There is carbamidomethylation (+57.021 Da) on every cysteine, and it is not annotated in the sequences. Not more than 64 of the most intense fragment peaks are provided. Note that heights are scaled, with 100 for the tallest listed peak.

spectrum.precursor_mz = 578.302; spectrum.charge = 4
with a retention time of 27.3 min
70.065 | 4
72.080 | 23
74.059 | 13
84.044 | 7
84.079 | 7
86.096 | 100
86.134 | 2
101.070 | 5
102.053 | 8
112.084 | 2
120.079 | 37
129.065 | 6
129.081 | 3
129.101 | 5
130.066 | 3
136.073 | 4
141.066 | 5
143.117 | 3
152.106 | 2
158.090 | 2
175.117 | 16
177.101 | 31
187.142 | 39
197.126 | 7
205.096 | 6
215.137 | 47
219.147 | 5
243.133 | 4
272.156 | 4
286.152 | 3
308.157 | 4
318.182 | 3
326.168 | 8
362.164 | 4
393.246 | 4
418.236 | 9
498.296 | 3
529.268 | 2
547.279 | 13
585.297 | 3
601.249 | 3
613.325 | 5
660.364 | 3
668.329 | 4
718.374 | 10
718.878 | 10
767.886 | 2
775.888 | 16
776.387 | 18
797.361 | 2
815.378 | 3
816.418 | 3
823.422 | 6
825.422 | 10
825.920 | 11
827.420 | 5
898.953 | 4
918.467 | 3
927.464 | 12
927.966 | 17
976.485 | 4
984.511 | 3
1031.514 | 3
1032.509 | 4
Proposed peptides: {"EITLGFVDLLRDDYIEKDR": "secure"}
Elemental formula: C103H164N26O34
Theoretical neutral mass: 2309.1903 Da
Explained intensity: 76%
Bonds covered: 11 of 18
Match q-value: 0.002
Precursor neutral mass: 2309.179 Da
Stretches of unproven order: E1-I2, T3-L4, L9-D13, K17-D18
Peak labels: 175.117 y1 | 418.236 y3 | 547.279 y4 | 660.364 y5 | 823.422 y6 | 718.374 y11++ | 775.888 y12++ | 825.422 y13++ | 898.953 y14++ | 927.464 y15++ | 243.133 b2 | 825.920 b14++ | 158.090 y1-NH3 | 529.268 y4-H2O | 816.418 y13-H2O++ | 918.467 y15-H2O++ | 326.168 b3-H2O | 102.053 a1 | 215.137 a2 | 177.101 GF-CO internal | 205.096 GF internal | 272.156 TLG internal | 498.296 DLLR internal | 72.080 imm(V) | 74.059 imm(T) | 84.044 imm(E-H2O) | 84.079 imm(K-NH3) | 86.096 imm(L/I) | 112.084 imm(R-NH3) | 120.079 imm(F) | 136.073 imm(Y) | 718.878 y11++ 13C | 776.387 y12++ 13C | 927.966 y15++ 13C

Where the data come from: Digest: trypsin. Acquired on 6540 Q-TOF LC/MS.